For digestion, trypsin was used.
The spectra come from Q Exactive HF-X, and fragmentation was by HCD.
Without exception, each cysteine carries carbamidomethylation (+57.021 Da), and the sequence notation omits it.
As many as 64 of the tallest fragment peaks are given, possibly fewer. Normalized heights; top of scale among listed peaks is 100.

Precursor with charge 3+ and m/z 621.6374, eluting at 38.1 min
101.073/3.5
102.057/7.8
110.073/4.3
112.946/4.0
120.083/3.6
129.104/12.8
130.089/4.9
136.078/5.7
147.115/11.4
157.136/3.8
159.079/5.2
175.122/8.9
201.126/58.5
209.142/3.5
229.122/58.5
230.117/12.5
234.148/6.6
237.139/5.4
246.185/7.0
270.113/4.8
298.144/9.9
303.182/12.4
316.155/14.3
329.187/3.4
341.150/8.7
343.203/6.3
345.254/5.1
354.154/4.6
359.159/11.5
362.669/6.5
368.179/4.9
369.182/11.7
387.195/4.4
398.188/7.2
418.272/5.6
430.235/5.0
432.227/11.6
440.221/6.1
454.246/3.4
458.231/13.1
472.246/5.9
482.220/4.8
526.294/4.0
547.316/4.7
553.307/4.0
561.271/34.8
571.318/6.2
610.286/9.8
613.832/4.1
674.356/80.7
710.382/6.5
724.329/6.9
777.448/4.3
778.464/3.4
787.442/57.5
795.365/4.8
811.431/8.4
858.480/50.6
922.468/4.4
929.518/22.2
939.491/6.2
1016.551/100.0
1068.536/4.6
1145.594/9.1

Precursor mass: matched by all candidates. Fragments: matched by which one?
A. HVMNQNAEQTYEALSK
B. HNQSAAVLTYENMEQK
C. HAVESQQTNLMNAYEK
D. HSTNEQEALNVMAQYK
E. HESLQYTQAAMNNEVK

Choice A (HVMNQNAEQTYEALSK).

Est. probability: 99%
Marked peaks:
* 201.126 = y4-17^2+
* 129.104 = y1-18
* 359.159 = int(EQT)
* 147.115 = y1
* 610.286 = b5
* 341.150 = int(EQT-18)
* 811.431 = y7
* 102.057 = immonium E
* 398.188 = b7^2+
* 724.329 = b6
* 234.148 = y2
* 710.382 = y6
* 362.669 = b6^2+
* 939.491 = y8
* 136.078 = immonium Y
* 418.272 = y4
* 237.139 = b2
* 130.089 = y1-17
* 368.179 = b3
* 482.220 = b4
* 795.365 = b7
* 547.316 = y5
* 354.154 = b6-17^2+
* 1068.536 = y9
* 922.468 = y8-17
* 110.073 = immonium H
* 209.142 = a2
* 101.073 = immonium Q